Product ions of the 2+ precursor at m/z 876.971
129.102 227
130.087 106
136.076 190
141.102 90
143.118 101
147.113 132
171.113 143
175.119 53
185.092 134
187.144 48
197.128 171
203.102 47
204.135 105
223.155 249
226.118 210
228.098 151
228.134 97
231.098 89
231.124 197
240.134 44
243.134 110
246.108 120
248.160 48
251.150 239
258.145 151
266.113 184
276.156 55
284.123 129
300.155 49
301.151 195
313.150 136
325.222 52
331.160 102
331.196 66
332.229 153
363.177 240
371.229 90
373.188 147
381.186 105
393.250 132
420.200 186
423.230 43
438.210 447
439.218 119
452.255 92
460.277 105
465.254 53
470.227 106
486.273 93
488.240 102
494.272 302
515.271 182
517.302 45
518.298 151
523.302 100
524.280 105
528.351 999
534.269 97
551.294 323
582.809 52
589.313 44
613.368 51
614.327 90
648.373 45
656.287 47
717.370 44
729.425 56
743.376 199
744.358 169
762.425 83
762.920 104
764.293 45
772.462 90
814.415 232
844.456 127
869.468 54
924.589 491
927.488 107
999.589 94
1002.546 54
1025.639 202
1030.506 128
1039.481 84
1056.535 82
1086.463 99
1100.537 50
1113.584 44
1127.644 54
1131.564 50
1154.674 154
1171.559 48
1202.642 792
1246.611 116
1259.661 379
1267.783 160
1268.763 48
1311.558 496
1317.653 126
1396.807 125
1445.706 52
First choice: (+57.02)-DKHIPQFLQEALEK
Confidence: outside chance, 35%
Also possible: DK(+57.02)HIPQFLQEALEK (outside chance, 25%); D(+57.02)KHIPQFLQEALEK (outside chance, 10%); other (outside chance, 30%)
Positional isomers that this scan does not fully resolve.
Neutral mass: 1751.927 Da
Peak annotations for the first candidate:
- 147.113: y1
- 276.156: y2
- 460.277: y4
- 589.313: y5
- 1202.642: y10
- 301.151: b2
- 438.210: b3
- 551.294: b4
- 582.809: b9++
- 129.102: y1-H2O
- 130.087: y1-NH3
- 258.145: y2-H2O
- 371.229: y3-H2O
- 284.123: b2-NH3
- 420.200: b3-H2O
- 534.269: b4-NH3
- 523.302: a4
- 373.188: internal PQF
- 486.273: internal IPQF
- 614.327: internal PQFLQ
- 743.376: internal PQFLQE

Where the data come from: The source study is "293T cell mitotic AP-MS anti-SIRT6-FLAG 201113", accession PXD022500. Sample source (organism): Homo sapiens. Sample details: strain: HEK293T; material: cells; treatment: paclitaxel (mitotic arrest); time: mitosis; medium: DMEM with 10% fetal bovine serum; extract: anti-FLAG immunoprecipitation, in-gel digest. Enzymatic digestion was performed using trypsin. MS instrument: Q Exactive HF | fragmentation: HCD.